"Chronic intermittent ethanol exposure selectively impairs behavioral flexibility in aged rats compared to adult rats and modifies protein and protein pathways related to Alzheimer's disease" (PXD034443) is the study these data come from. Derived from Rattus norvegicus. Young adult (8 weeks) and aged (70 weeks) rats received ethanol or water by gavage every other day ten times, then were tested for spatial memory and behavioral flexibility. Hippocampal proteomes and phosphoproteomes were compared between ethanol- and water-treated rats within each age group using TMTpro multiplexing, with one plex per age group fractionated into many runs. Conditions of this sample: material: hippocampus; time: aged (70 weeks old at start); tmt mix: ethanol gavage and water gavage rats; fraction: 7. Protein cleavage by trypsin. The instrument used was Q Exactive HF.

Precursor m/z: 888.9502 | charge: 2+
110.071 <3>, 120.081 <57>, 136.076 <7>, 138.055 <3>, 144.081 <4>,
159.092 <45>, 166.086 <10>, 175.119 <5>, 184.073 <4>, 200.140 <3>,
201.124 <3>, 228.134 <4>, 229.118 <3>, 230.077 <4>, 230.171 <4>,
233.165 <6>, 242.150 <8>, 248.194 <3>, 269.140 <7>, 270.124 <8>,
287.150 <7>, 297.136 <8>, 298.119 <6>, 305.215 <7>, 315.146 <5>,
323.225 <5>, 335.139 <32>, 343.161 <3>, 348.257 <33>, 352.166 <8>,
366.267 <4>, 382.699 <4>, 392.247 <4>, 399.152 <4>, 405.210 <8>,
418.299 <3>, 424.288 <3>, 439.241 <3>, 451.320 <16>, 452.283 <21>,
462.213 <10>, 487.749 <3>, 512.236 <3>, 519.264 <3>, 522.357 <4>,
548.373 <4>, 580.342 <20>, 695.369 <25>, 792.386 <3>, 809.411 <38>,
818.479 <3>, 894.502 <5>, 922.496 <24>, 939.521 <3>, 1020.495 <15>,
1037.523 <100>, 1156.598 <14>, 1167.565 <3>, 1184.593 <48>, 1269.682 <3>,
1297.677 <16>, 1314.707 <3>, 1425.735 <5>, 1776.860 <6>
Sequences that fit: {"[TMTpro]-FQDNLDFIQWF": "99%"}
Formula: C80[13C]7H118N16[15N]2O22
Theoretical neutral mass: 1775.8844 Da
Mass error: +0.8 ppm
Backbone bonds with an ion: 10 of 10
Termini: one end was not made by the enzyme
Fragment assignments:
120.081	immonium F
159.092	immonium W
166.086	y_1
200.140	internal NL-CO
201.124	internal LD-CO
228.134	internal NL
229.118	internal LD
230.077	internal DN
242.150	internal IQ
287.150	internal QW-CO
305.215	intact tag
315.146	internal QW
343.161	internal DNL
352.166	y_2
424.288	a_1
452.283	b_1
462.213	y_3-H2O
580.342	b_2
695.369	b_3
792.386	b_4-NH3
809.411	b_4
894.502	a_5
922.496	b_5
1020.495	b_6-NH3
1037.523	b_6
1156.598	a_7
1167.565	b_7-NH3
1184.593	b_7
1269.682	a_8
1297.677	b_8
1425.735	b_9